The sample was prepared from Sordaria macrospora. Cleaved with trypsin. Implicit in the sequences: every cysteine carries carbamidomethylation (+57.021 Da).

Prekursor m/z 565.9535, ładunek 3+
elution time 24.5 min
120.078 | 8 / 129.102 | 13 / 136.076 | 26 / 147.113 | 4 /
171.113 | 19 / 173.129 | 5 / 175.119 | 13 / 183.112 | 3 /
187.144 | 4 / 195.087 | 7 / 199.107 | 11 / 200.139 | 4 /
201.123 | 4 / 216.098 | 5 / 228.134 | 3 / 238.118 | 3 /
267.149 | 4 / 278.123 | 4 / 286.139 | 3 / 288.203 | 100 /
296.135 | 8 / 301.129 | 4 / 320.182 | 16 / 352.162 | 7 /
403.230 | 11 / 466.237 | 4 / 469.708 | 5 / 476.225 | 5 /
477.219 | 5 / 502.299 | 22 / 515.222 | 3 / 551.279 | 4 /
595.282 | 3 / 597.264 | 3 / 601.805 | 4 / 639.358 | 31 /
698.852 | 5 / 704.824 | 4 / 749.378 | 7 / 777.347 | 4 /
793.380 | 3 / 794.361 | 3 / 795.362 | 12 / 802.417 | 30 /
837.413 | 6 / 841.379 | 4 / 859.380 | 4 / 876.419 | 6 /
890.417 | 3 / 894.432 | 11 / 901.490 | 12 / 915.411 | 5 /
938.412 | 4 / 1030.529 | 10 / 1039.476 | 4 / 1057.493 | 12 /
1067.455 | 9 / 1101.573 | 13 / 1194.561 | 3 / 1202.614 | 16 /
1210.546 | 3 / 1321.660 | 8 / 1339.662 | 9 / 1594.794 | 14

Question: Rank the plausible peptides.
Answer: TPTGHTAEVYHVDLR - 99%

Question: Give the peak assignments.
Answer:
288.203,y2+
639.358,y5+
802.417,y6+
136.076,immonium Y
502.299,y4+
171.113,a2+
1202.614,y10+
320.182,y5++
1594.794,y14+
175.119,y1+
1101.573,y9+
795.362,b8+
1057.493,b10+
901.490,y7+
403.230,y3+
894.432,b9+
199.107,b2+
1030.529,y8+
1339.662,y11+
1321.660,y11-H2O+
296.135,internal TGH
195.087,internal GH
352.162,internal HVD
749.378,y13++
876.419,b9-H2O+
698.852,y12++
476.225,b5-H2O+
777.347,b8-H2O+
601.805,y10++
278.123,internal TGH-H2O
466.237,y12+++
704.824,b13++
301.129,internal YH
1039.476,b10-H2O+
515.222,internal YHVD
595.282,b6+
1194.561,b11+